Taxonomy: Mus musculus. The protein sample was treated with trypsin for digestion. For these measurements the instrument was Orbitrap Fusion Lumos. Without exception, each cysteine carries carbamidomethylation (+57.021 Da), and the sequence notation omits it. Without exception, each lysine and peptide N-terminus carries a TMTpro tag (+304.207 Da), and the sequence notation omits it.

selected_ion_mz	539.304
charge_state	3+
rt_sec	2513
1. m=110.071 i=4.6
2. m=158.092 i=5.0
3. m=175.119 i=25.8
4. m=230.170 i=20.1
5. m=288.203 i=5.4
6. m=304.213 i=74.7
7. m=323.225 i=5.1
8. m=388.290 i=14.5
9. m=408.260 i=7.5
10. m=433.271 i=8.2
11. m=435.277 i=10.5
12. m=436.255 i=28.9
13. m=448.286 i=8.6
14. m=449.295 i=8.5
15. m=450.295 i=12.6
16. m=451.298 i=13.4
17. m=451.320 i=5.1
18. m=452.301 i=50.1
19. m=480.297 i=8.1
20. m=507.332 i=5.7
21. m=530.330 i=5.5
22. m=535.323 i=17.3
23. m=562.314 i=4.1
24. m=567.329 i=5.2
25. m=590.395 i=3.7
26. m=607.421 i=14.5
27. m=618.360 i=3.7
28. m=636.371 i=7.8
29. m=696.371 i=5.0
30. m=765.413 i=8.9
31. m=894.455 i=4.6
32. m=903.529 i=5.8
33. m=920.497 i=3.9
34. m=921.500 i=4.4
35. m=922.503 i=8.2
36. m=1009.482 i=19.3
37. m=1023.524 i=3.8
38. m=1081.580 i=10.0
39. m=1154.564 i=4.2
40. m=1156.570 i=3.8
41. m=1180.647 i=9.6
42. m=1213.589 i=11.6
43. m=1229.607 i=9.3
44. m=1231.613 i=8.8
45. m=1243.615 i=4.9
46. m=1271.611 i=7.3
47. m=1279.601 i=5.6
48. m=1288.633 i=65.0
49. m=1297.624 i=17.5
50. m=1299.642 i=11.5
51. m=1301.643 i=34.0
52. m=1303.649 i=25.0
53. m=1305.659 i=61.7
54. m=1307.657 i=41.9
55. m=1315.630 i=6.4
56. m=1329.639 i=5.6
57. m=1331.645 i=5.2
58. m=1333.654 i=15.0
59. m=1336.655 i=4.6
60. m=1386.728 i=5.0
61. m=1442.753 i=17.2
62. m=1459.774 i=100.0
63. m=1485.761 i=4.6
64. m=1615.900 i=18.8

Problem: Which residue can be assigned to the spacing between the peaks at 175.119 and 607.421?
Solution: Delta = 432.302; match: lysine (K) with a TMTpro tag (residue mass 432.302).

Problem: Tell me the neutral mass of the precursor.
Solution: 1614.890 Da, the result of (m/z minus 1.00728) times 3.

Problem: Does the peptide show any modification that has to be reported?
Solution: Nope.

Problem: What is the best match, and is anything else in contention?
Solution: MVTEEDKR
Confidence in the match: very strong, 99%

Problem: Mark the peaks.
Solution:
| m/z | ion |
|---|---|
| 158.092 | y1-NH3 |
| 175.119 | y1 |
| 304.213 | y2++ |
| 408.260 | a1 |
| 436.255 | b1 |
| 507.332 | a2 |
| 535.323 | b2 |
| 590.395 | y2-NH3 |
| 607.421 | y2 |
| 618.360 | b3-H2O |
| 636.371 | b3 |
| 765.413 | b4 |
| 894.455 | b5 |
| 1009.482 | b6 |
| 1081.580 | y6 |
| 1180.647 | y7 |
| 1615.900 | prec |

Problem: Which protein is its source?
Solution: Eukaryotic initiation factor 4A-I (Eif4a1, P60843), residues 375 to 382.

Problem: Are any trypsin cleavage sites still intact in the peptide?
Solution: 1 altogether: after K7.